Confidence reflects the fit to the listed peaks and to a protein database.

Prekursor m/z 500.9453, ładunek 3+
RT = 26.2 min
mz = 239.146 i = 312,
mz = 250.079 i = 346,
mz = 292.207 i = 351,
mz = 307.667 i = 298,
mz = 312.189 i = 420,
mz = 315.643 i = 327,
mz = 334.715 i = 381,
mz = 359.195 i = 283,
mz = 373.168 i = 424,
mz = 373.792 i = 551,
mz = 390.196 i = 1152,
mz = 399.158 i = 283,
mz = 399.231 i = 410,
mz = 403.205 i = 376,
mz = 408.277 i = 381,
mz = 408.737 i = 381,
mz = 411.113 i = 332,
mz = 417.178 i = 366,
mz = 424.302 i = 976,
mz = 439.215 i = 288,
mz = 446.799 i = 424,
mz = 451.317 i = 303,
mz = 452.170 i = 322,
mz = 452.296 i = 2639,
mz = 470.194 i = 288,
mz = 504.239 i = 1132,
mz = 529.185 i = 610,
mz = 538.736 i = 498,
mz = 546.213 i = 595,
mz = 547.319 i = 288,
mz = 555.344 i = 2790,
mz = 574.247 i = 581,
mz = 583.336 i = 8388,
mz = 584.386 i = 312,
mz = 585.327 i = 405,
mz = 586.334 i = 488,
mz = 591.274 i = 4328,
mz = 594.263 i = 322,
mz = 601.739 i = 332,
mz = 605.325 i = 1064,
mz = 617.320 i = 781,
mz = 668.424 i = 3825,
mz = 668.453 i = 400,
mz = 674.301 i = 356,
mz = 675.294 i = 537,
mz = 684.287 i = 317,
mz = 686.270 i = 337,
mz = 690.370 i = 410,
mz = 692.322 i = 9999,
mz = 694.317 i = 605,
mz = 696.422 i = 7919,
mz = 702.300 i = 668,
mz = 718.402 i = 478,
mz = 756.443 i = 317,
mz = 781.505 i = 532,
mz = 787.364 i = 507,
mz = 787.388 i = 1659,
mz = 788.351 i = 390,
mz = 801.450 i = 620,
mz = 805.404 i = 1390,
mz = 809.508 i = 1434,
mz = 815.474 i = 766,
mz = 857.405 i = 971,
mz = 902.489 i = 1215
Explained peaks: {"390.20": "y3", "504.24": "y4", "591.27": "y5", "692.32": "y6", "805.40": "y7", "403.21": "y7^2+", "452.30": "b4", "583.34": "b5", "696.42": "b6", "809.51": "b7", "373.17": "y3-17", "574.25": "y5-17", "674.30": "y6-18", "675.29": "y6-17", "787.39": "y7-18", "239.15": "b2-17", "547.32": "b10-18^2+", "424.30": "a4", "555.34": "a5", "668.42": "a6", "781.51": "a7"}
Top candidate: VRPVMIITSNNEK
Reliability: 99%
Next best: none
Modified residues: none
Molecular formula: C64H113N19O20S
Monoisotopic mass: 1499.8130 Da
Species: Caulobacter vibrioides
Residues the ladder does not order: V1-V4, N11-K13

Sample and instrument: Origin (species): Caulobacter vibrioides NA1000. Sample conditions: strain: NA1000; medium: PYE. Digestion was done with trypsin. Acquisition instrument: timsTOF Pro.